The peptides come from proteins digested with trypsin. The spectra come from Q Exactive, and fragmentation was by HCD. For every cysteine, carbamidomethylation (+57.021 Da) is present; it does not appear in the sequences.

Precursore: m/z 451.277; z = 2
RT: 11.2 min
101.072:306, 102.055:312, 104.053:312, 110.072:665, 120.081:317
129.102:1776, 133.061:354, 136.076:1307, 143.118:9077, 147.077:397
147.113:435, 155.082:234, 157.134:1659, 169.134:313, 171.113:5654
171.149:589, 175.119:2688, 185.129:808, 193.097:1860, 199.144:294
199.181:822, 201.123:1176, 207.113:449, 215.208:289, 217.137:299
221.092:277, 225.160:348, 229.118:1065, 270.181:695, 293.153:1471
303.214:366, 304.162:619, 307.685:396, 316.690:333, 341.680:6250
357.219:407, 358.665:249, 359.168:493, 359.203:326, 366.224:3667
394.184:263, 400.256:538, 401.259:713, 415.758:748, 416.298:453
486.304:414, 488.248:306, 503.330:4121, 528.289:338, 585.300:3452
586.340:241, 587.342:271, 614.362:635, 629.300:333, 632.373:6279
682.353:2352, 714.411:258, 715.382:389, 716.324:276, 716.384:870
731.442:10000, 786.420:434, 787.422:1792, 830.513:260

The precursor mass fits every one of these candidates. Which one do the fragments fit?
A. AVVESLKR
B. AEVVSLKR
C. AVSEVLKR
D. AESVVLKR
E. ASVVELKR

Which one? A, AVVESLKR.

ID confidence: 99%
Fragment assignments: 102.055: imm E, 143.118: a2, 171.113: b2, 171.149: internal VV-28, 175.119: y1, 199.144: internal VV, 201.123: internal SL, 229.118: internal VE, 270.181: b3, 303.214: y2, 307.685: y5-18^2, 316.690: y5^2, 357.219: y6-18^2, 366.224: y6^2, 415.758: y7^2, 416.298: y3, 486.304: y4-17, 503.330: y4, 614.362: y5-18, 632.373: y5, 714.411: y6-17, 731.442: y6, 830.513: y7